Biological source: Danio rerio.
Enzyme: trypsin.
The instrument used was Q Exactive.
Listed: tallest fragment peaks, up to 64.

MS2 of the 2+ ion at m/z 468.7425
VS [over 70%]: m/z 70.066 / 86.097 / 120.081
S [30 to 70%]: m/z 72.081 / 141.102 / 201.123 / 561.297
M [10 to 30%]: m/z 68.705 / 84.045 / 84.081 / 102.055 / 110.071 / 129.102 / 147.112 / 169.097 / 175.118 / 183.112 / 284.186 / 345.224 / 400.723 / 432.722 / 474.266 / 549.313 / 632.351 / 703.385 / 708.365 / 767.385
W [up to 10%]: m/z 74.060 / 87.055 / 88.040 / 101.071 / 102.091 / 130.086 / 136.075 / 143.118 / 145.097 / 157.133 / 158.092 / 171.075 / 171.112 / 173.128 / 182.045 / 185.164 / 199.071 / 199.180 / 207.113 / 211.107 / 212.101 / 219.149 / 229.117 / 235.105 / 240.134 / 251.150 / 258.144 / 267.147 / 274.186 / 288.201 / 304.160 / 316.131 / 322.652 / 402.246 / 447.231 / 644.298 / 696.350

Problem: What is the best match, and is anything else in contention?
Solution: EVFSEAVR (99%)

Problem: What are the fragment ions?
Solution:
imm(V): 72.081
imm(E-H2O): 84.045
a1: 102.055
imm(F): 120.081
y1-NH3: 158.092
y1: 175.118
a2: 201.123
b2-H2O: 211.107
b2: 229.117
y2: 274.186
y3: 345.224
y4: 474.266
y5: 561.297
y6: 708.365
Probable second peptide in the scan: APAM(ox)FNIR, 2+, precursor 468.24. Ions: b2 169.097, b3 240.134, y2 288.201, y3 402.246, y4 549.313, y5 696.350, y6 767.385